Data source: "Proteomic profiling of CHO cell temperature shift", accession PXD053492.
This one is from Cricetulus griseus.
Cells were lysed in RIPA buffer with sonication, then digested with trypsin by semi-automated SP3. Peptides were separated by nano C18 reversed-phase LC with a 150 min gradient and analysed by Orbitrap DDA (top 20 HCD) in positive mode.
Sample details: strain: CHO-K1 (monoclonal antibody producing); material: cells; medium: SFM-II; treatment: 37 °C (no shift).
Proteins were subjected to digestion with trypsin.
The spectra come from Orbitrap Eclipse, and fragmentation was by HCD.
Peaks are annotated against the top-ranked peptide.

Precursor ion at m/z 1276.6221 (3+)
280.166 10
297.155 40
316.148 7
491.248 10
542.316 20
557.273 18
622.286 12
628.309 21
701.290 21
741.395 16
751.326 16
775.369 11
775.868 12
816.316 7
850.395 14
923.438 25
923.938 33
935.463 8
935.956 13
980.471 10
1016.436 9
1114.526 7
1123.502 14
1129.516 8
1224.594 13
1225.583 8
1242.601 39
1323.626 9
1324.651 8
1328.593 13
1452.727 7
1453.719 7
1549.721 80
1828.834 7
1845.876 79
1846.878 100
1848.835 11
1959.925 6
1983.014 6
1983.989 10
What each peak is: 297.155 (int. PAQ), 316.148 (int. SLD), 491.248 (y5), 542.316 (b5), 557.273 (int. PLSMQ), 622.286 (y6), 628.309 (int. PLSMQA), 701.290 (int. PSDC[+57.0215]LQ), 751.326 (y7), 775.369 (y14++), 775.868 (y14++ M+1), 850.395 (y8), 923.438 (y17++), 923.938 (y17++ M+1), 1123.502 (y10), 1224.594 (b11-H2O), 1225.583 (b11-NH3), 1242.601 (b11), 1323.626 (y12), 1452.727 (b13), 1453.719 (b13 M+1), 1549.721 (y14), 1828.834 (y17-NH3), 1845.876 (y17), 1846.878 (y17 M+1), 1983.014 (b18)
Interpretation: IISLDPSDC[+57.0215]LQPLSMQALPAQPESLC[+57.0215]IVEMGGTEK
Chance of being right: 90%
PTMs: carbamidomethylation on C9 and carbamidomethylation on C26 | Molecular formula: C163H271N41O56S4 | Theoretical neutral mass: 3826.8501 Da | Error: -1.5 ppm | Species: Cricetulus griseus | Observed mass: 3826.844 Da